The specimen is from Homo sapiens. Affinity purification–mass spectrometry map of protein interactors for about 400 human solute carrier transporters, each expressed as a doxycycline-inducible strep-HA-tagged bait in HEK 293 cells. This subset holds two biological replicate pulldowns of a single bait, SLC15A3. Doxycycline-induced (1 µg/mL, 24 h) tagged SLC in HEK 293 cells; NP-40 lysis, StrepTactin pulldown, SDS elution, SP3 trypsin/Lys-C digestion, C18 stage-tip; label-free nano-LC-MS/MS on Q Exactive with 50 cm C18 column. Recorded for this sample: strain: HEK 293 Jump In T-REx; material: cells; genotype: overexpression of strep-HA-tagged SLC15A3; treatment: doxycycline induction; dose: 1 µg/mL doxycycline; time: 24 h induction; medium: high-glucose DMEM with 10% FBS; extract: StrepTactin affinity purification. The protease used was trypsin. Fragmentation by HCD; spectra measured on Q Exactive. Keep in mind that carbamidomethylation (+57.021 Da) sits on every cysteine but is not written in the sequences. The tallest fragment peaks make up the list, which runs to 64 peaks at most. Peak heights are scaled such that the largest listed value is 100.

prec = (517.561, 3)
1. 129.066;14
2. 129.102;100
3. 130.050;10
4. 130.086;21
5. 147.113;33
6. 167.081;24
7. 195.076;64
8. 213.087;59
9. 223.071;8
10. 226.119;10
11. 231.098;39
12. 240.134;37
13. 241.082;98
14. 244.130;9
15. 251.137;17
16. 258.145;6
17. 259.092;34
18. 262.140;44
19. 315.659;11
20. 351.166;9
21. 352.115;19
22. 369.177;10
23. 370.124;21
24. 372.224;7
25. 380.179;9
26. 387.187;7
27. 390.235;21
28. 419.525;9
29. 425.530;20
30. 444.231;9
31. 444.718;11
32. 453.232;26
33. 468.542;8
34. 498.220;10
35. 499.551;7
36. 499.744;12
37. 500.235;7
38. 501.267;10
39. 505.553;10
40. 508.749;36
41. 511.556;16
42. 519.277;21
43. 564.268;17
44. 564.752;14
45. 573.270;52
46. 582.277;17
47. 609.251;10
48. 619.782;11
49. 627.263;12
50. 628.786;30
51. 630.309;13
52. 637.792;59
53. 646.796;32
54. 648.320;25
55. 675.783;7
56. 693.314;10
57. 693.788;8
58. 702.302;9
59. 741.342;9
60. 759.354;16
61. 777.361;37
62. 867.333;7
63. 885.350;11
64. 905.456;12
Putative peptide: EEEEEKEEEKDK - 0.99
Matched intensity: 68%
Bonds covered: 9 of 11
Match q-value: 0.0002
From protein: Calnexin (CANX, P27824)
Location: 526-537
Organism: Homo sapiens
Neutral mass: 1549.661 Da
Residues whose order the peaks leave open: none
Fragment assignments:
mz,ion
129.10,y1-H2O
130.09,y1-NH3
147.11,y1
231.10,a2
240.13,internal-EK-H2O
241.08,b2-H2O
244.13,y2-H2O
251.14,y4-H2O²⁺
258.15,internal-EK
259.09,b2
262.14,y2
315.66,y5-H2O²⁺
369.18,internal-EEK-H2O
370.12,b3-H2O
372.22,y3-H2O
380.18,y6-H2O²⁺
387.19,internal-EEK
390.24,y3
444.23,y7-H2O²⁺
444.72,y7-NH3²⁺
453.23,y7²⁺
501.27,y4-H2O
508.75,y8-H2O²⁺
511.56,precursor-H2O³⁺
519.28,y4
573.27,y9-H2O²⁺
582.28,y9²⁺
630.31,y5-H2O
637.79,y10-H2O²⁺
646.80,y10²⁺
648.32,y5
759.35,y6-H2O
777.36,y6
885.35,b7-H2O
905.46,y7